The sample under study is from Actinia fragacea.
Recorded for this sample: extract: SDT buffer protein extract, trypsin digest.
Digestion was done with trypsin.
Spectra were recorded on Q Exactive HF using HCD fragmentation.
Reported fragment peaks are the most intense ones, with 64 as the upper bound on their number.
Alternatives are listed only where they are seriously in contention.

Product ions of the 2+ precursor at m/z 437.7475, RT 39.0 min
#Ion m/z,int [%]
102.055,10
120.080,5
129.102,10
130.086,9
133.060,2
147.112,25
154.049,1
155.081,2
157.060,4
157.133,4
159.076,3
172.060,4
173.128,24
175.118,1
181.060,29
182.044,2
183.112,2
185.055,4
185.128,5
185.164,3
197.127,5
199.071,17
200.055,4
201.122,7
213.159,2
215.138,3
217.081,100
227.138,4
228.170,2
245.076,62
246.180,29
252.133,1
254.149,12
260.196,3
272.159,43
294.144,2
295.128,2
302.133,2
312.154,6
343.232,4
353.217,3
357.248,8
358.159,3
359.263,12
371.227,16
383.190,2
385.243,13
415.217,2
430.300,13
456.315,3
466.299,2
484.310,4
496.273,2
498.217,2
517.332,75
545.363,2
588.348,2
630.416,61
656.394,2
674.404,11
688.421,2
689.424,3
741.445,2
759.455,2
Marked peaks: imm(E) = 102.055 | y1-H2O = 129.102 | y1-NH3 = 130.086 | y1 = 147.112 | AL-CO internal = 157.133 | SA internal = 159.076 | IS-CO internal = 173.128 | IS-H2O internal = 183.112 | AL internal = 185.128 | LV-CO internal = 185.164 | IS internal = 201.122 | LV internal = 213.159 | a2 = 217.081 | y2-H2O = 228.170 | b2 = 245.076 | y2 = 246.180 | ISA-H2O internal = 254.149 | ISA internal = 272.159 | b3 = 358.159 | y3 = 359.263 | y7-H2O(2+) = 371.227 | ISAL internal = 385.243 | y4 = 430.300 | b5-H2O = 498.217 | y5 = 517.332 | y6 = 630.416 | y7-H2O = 741.445 | y7 = 759.455
Suggested sequence: DEISALVK 99%
Formula: C38H67N9O14
Calculated monoisotopic mass: 873.4807 Da
Explained intensity: 78%
Bonds covered: 7 of 7
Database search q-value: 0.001
Protein match: Uncharacterized protein LOC116289442 (LOC116289442, A0A6P8H761)
Protein positions: 242-249
Precursor neutral mass: 873.480 Da